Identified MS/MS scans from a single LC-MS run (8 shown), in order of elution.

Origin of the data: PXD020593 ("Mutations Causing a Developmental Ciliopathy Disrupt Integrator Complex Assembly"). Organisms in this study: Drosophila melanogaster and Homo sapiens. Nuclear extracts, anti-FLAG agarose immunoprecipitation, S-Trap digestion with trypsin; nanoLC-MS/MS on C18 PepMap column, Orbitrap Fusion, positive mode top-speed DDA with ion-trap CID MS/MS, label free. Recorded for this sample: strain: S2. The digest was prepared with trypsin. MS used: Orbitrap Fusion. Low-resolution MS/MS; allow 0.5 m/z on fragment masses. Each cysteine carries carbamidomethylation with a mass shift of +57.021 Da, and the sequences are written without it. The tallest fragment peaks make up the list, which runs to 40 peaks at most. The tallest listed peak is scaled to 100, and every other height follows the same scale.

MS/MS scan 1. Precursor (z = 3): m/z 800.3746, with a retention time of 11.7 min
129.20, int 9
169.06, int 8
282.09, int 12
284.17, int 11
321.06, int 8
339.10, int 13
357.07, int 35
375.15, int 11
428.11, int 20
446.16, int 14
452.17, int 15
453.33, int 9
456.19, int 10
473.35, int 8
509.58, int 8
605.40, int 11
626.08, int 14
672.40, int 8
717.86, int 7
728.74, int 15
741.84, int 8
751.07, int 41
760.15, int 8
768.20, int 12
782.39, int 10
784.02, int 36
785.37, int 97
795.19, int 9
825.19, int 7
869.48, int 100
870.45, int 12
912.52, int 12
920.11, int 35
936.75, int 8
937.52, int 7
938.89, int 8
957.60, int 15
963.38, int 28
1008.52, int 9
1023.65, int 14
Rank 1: ESTGVSTPAPGSASGSNSGNTTPAHK (confidence 90%)
Taxon: Drosophila melanogaster
Identified fragments: 129.20 y1-H2O, 284.17 y2, 357.07 b4-H2O, 375.15 b4, 446.16 a5, 452.17 y4, 456.19 b5-H2O, 768.20 y7, 785.37 y17++, 825.19 y8, 869.48 y19++, 912.52 y9, 920.11 y20++, 963.38 y21++, 1008.52 y10-H2O

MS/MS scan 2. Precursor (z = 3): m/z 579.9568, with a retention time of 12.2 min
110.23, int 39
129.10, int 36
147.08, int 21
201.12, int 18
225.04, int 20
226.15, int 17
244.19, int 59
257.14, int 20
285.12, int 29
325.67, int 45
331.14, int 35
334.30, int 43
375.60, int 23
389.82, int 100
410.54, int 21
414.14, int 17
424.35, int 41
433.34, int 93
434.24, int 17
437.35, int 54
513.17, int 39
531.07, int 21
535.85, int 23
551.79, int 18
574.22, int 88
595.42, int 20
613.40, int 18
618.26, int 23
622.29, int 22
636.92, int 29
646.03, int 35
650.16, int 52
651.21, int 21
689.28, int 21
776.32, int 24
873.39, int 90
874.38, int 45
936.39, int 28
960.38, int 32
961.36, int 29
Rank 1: HFEVHQSPSASTVSPK (confidence 99%)
Taxon: Drosophila melanogaster
Identified fragments: 129.10 y1-H2O, 147.08 y1, 244.19 y2, 257.14 b4++ or a2, 285.12 b2, 325.67 b5++, 331.14 y3, 389.82 b6++, 414.14 b3, 433.34 b7++, 437.35 y9++, 513.17 b4, 535.85 y11-H2O++, 551.79 b10-H2O++, 574.22 precursor-H2O+++, 595.42 b11-H2O++, 613.40 y12++, 618.26 y6, 622.29 a5, 650.16 b5, 651.21 b5 iso1, 689.28 y7, 776.32 y8, 873.39 y9, 874.38 y9 iso1, 960.38 y10

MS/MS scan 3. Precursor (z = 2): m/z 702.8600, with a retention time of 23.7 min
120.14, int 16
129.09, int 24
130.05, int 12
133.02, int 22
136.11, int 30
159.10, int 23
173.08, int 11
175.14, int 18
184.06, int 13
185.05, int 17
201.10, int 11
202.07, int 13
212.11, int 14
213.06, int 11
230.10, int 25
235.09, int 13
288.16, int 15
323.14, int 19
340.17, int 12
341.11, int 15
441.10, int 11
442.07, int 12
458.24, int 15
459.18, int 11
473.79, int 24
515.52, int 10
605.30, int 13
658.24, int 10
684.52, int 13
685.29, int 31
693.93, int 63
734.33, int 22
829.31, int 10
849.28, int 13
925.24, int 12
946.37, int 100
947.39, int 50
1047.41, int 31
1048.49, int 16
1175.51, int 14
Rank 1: QTQTPDEFGLLR (confidence 99%)
Taxon: Drosophila melanogaster
Identified fragments: 120.14 F immonium, 175.14 y1, 202.07 a2, 212.11 b2-H2O, 230.10 b2, 288.16 y2, 340.17 b3-H2O, 341.11 b3-NH3, 441.10 b4-H2O, 442.07 b4-NH3, 458.24 y4, 473.79 y8++, 605.30 y5, 693.93 precursor-H2O++, 734.33 y6, 849.28 y7, 946.37 y8, 1047.41 y9, 1048.49 y9 iso1, 1175.51 y10

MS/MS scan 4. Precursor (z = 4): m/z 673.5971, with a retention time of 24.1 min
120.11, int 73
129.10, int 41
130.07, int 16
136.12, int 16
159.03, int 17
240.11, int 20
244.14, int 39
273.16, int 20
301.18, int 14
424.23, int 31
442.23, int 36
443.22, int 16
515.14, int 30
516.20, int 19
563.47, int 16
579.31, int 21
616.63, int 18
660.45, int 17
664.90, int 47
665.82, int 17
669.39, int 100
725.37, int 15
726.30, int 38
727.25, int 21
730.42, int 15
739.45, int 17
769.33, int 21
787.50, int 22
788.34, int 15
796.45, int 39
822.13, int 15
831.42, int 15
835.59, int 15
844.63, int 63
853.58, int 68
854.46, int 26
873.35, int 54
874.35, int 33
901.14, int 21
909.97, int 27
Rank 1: EKEHILFDHTNLNNLFFHPTPK (confidence 99%)
Taxon: Drosophila melanogaster
Identified fragments: 120.11 F immonium, 129.10 y1-H2O, 240.11 b2-H2O, 244.14 y2, 424.23 y4-H2O, 442.23 y4, 515.14 y13+++, 579.31 y5, 669.39 precursor-H2O++++, 726.30 y6, 727.25 y6 iso1, 730.42 b12-H2O++, 739.45 b12++, 769.33 y19+++, 787.50 b13-H2O++, 796.45 b13++, 831.42 y14-H2O++, 844.63 b14-H2O++, 853.58 b14++, 873.35 y7, 874.35 y7 iso1, 901.14 b15-H2O++, 909.97 b15++

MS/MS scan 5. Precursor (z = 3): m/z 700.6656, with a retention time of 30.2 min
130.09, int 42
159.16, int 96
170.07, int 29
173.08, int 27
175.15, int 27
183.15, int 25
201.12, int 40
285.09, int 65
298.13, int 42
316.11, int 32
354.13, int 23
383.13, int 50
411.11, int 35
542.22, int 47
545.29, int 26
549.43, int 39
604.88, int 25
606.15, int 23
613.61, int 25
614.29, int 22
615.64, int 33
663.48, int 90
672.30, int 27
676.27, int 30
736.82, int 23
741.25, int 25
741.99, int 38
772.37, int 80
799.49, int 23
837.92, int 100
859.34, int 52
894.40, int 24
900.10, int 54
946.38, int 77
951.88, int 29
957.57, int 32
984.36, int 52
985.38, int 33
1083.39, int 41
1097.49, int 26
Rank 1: WDSDDGVVELGNHMLSGLR (confidence 99%)
Identified fragments: 159.16 W immonium, 173.08 y3++, 175.15 y1, 545.29 y5, 549.43 y10++, 604.88 y11-H2O++, 613.61 y11++, 663.48 y12++, 676.27 y6 or b6, 741.25 y14++, 900.10 y17++, 957.57 y18++, 984.36 y9, 985.38 y9 iso1, 1097.49 y10

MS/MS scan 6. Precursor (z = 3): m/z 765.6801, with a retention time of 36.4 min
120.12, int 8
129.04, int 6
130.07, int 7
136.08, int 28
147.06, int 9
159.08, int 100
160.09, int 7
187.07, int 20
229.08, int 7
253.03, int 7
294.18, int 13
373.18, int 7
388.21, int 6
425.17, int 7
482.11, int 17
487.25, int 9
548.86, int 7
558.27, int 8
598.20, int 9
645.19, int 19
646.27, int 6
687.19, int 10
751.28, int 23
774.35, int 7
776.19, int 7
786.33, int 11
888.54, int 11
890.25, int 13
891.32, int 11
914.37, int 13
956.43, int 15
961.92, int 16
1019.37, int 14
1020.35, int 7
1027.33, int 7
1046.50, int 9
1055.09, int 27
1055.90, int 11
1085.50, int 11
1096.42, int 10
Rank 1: SVWFLDHDYLENMYGMFK (confidence 99%)
Identified fragments: 120.12 F immonium, 129.04 y1-H2O, 130.07 y1-NH3, 136.08 Y immonium, 147.06 y1, 159.08 W immonium, 187.07 b2, 294.18 y2, 373.18 b3, 425.17 y3, 482.11 y4, 645.19 y5, 646.27 y5 iso1, 751.28 b12-H2O++, 774.35 y12++, 776.19 y6, 888.54 y14++, 890.25 y7, 961.92 y15++, 1019.37 y8, 1020.35 y8 iso1, 1055.09 y16++

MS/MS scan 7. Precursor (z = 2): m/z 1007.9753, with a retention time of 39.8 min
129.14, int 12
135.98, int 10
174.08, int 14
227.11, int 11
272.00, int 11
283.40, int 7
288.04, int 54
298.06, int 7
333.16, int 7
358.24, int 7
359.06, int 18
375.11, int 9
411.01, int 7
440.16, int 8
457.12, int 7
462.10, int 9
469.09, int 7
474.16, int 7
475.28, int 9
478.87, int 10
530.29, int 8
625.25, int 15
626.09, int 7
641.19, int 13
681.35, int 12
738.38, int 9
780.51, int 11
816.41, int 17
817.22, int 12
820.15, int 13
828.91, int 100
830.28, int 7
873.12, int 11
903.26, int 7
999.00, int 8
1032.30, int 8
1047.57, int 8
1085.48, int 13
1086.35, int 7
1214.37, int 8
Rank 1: [+42.0106]-MNAPPTFESFLLYEGEK (confidence 99%)
Identified fragments: 129.14 y1-H2O, 135.98 Y immonium, 174.08 b1, 288.04 b2, 333.16 y3, 359.06 b3, 462.10 y4, 625.25 y5, 681.35 y11++, 738.38 y6, 780.51 y13++, 820.15 y14-H2O++, 828.91 y14++, 999.00 precursor-H2O++, 1085.48 y9, 1086.35 y9 iso1, 1214.37 y10

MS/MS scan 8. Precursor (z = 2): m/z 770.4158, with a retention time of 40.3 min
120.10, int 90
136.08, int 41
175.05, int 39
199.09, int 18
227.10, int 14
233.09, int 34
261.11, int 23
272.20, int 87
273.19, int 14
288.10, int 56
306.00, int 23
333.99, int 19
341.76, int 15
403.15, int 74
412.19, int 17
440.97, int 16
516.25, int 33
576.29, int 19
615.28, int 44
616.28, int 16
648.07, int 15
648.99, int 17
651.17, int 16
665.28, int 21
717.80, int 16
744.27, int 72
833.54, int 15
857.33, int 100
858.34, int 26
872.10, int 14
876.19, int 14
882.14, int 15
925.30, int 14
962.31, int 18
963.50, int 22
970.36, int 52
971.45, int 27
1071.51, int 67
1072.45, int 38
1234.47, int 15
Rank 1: GTFYTLLEVLMPR (confidence 99%)
Taxon: Drosophila melanogaster
Identified fragments: 120.10 F immonium, 136.08 Y immonium, 175.05 y1, 272.20 y2, 288.10 b3-H2O, 306.00 b3, 403.15 y3, 516.25 y4, 615.28 y5, 616.28 y5 iso1, 665.28 b6-H2O, 744.27 y6, 857.33 y7, 858.34 y7 iso1, 925.30 b8, 970.36 y8, 971.45 y8 iso1, 1071.51 y9, 1072.45 y9 iso1, 1234.47 y10